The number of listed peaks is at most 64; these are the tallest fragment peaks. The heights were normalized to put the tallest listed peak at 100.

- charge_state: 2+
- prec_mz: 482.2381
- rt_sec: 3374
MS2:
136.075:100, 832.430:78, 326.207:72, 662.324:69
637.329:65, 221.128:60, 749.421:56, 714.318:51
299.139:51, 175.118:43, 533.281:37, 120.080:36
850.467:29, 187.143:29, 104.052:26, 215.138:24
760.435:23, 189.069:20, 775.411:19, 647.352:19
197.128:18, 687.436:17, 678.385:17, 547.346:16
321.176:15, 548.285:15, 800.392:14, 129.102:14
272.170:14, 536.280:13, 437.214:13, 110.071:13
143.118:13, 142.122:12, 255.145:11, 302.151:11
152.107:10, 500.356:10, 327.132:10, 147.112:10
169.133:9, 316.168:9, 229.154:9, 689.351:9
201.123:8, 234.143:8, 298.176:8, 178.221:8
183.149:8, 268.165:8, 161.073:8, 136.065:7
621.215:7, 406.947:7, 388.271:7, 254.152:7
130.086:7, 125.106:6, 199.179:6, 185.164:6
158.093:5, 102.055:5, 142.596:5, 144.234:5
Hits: {"MGIEFNPR": "near certain"}
Formula: C42H66N12O12S | Precursor error: -2.8 ppm | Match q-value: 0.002 | Protein: 7-dehydrocholesterol reductase (DHCR7, Q9UBM7) | Protein positions: 221-228 | Organism: Homo sapiens | Measured neutral mass: 962.462 Da
Peak identities:
E immonium 102.055
M immonium 104.052
F immonium 120.080
y1-NH3+ 158.093
a2+ 161.073
y1+ 175.118
b2+ 189.069
y2-NH3+ 255.145
y2+ 272.170
b3+ 302.151
y4+ 533.281
y5+ 662.324
y6+ 775.411
y7+ 832.430

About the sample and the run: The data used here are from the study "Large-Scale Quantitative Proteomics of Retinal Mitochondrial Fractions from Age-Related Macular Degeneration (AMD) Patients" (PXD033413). The sample comes from Homo sapiens. Sample conditions: material: retinal pigment epithelium, organelle-enriched fraction; clinical group: early AMD (Minnesota Grading System stage 2). The sample was digested using trypsin. Source instrument: Orbitrap Fusion Lumos.